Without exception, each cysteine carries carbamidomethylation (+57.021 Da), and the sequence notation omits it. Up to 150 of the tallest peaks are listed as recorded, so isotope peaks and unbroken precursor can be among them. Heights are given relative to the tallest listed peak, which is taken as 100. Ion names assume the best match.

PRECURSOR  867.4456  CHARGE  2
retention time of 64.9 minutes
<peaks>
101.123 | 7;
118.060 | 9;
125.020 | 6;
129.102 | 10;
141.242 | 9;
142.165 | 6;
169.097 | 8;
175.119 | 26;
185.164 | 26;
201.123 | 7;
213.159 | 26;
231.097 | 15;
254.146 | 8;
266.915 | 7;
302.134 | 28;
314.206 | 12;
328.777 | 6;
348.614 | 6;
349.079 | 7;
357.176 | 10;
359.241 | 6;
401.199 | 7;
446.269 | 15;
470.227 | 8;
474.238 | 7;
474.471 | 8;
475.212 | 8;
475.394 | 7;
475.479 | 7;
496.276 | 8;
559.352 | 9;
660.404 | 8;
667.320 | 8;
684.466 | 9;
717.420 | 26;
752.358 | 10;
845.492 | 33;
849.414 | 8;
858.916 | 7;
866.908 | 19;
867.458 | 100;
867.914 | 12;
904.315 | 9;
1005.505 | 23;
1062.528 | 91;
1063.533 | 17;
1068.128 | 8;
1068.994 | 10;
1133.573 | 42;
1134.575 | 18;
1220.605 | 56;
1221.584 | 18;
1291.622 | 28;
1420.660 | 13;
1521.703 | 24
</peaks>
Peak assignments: y1 +R 175.119 | y3 +AI 359.241 | y4 +S 446.269 | y5 +L 559.352 | y6 +T 660.404 | y7 +G 717.420 | y9 +GA 845.492 | y10 +C 1005.505 | y11 +G 1062.528 | y12 +A 1133.573 | y13 +S 1220.605 | y14 +A 1291.622 | y15 +E 1420.660 | y16 +T 1521.703 | b2 +IV 213.159 | b3 +T 314.206 | y16-18^2 752.358 | b5-18 496.276 | a2 185.164 | precursor-17^2 858.916 | internal-VT 201.123 | internal-TE 231.097 | internal-TEA 302.134 | internal-VTEA 401.199 | y11 M+1 1063.533 | y12 M+1 1134.575
Likeliest peptide: IVTEASAGCGAGTLSAIR - firm, 99%
Modifications: only the fixed ones; Precursor mass error: -0.7 ppm; Share of listed intensity explained: 63%; Bond coverage: 14 of 17; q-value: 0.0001; Order not shown by the fragments: I1-V2, G10-A11, A16-I17

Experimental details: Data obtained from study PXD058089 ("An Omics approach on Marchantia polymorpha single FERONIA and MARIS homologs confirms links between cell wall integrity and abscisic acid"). In terms of species, the sample is from Marchantia polymorpha. The sample: run type: fraction series; material: thallus with rhizoids; pooled conditions: Tak-1, Tak-2, Mpfer-1, Mpmri-1; extract: strong cation exchange fractionation; fraction: SCX fraction 6. For digestion, trypsin was used. Fragmentation by HCD; spectra measured on Q Exactive Plus.